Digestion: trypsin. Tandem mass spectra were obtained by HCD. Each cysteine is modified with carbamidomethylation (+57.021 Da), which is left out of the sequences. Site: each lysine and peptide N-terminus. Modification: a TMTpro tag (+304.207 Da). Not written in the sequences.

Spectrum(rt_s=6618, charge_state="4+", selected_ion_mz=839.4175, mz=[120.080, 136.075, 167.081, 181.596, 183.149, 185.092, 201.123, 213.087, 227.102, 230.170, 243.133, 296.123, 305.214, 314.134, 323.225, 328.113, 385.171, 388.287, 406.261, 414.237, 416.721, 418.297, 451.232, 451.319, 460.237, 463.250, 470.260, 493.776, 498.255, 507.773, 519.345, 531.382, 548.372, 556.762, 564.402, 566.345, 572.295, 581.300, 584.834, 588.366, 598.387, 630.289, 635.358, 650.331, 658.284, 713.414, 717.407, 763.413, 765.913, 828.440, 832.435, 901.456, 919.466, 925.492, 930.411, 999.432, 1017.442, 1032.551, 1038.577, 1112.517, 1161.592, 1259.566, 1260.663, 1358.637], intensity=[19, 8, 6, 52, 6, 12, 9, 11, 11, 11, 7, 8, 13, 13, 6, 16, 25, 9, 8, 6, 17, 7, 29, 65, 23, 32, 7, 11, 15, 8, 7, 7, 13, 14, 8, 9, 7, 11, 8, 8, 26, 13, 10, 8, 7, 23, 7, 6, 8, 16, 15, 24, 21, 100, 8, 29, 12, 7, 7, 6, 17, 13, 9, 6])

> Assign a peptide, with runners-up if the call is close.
{"TIS(+79.97)EDSIEVLSTCPSEALIPDDFK": "confident, 99%"}

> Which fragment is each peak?
120.080 (imm. F); 167.081 (int PS-H2O); 185.092 (int PS); 201.123 (int SI); 213.087 (int PD); 243.133 (int IE); 296.123 (int PSE-H2O); 305.214 (cleaved tag); 314.134 (int PSE); 328.113 (int PDD); 385.171 (int PSEA); 406.261 (b1); 451.319 (y1); 463.250 (y5 2+); 498.255 (int PSEAL); 519.345 (b2); 588.366 (b3-H3PO4); 598.387 (y2); 713.414 (y3); 717.407 (b4-H3PO4); 828.440 (y4); 832.435 (b5-H3PO4); 919.466 (b6-H3PO4); 925.492 (y5); 930.411 (b5); 999.432 (b6-H2O); 1017.442 (b6); 1032.551 (b7-H3PO4); 1038.577 (y6); 1112.517 (b7-H2O); 1161.592 (b8-H3PO4); 1259.566 (b8); 1260.663 (b9-H3PO4); 1358.637 (b9)

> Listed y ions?
y1, y2, y3, y4, y5 and y6.

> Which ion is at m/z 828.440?
Ion: y4. m/z: 828.440. Corresponds to the last 4 residues (DDFK), charge 1+.

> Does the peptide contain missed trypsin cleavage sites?
None.

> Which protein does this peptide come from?
Guanine nucleotide exchange protein SMCR8 (Smcr8, Q3UMB5), residues 510 to 533.